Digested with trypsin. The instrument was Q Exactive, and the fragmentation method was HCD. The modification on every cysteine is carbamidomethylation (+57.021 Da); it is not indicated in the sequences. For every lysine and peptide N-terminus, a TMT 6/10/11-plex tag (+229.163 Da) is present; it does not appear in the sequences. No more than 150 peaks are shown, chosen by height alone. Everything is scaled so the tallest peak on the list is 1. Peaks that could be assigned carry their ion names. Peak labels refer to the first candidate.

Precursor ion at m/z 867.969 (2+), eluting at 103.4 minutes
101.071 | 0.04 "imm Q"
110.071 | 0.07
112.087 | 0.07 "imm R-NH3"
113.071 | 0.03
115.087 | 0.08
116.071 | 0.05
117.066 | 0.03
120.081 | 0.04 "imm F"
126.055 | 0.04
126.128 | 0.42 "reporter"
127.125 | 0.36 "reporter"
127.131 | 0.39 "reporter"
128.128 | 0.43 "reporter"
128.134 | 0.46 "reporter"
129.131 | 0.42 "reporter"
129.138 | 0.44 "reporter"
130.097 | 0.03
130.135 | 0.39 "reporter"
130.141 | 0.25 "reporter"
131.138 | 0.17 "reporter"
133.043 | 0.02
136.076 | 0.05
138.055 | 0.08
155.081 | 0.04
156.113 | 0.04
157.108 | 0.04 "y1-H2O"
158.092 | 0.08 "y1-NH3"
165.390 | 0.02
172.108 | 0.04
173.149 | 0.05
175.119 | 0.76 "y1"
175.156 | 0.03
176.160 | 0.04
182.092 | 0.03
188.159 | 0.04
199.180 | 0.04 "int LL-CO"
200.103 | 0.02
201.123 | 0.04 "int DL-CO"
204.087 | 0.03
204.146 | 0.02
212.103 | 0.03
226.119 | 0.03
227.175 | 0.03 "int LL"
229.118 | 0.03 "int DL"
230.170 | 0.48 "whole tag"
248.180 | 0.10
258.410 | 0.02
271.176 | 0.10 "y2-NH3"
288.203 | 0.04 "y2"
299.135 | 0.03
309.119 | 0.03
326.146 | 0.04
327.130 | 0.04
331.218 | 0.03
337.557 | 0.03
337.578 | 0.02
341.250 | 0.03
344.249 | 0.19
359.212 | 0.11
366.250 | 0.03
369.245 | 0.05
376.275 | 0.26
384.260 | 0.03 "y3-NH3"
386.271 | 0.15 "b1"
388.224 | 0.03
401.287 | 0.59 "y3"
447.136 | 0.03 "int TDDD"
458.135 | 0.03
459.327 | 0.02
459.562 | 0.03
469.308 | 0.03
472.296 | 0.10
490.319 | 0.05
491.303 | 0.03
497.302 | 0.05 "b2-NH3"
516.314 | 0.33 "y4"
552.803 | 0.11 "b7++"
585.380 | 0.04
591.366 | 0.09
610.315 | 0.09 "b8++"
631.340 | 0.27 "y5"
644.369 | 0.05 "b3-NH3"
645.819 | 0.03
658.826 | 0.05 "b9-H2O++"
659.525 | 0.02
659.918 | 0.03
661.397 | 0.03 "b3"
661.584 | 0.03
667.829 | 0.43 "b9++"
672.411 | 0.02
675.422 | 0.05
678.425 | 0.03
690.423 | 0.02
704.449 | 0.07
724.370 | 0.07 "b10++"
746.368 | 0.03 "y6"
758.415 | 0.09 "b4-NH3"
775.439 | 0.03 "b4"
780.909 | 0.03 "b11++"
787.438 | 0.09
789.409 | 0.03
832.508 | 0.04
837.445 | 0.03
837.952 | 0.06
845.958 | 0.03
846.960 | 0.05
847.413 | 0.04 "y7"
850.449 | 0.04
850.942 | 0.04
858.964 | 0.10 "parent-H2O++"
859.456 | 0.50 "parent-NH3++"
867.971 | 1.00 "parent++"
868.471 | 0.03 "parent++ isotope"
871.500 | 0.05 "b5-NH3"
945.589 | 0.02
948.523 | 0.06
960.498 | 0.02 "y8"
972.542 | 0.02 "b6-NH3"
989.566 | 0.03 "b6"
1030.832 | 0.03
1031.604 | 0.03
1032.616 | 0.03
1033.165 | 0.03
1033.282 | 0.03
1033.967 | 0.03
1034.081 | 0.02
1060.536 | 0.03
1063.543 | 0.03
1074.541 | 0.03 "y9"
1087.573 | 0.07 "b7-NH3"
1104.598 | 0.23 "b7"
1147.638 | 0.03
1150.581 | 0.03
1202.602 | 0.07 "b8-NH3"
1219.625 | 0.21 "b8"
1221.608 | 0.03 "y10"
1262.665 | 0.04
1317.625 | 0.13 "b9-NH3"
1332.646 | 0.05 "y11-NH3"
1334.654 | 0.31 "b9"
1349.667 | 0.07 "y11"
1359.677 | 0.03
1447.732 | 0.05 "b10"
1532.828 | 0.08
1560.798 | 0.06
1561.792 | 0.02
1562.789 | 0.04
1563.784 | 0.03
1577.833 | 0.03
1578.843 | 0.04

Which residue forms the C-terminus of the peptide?
Arginine, symbol R.

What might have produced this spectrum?
RQFNLTDDDLLR (confident)

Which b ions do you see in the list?
b1, b3, b4, b6, b7, b8, b9, b10 and b11.

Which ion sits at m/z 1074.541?
m/z 1074.541 is due to y9, that is, the last 9 residues (NLTDDDLLR), charge 1+.

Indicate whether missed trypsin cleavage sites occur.
1: after R1.

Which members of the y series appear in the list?
y1, y2, y3, y4, y5, y6, y7, y8, y9, y10 and y11.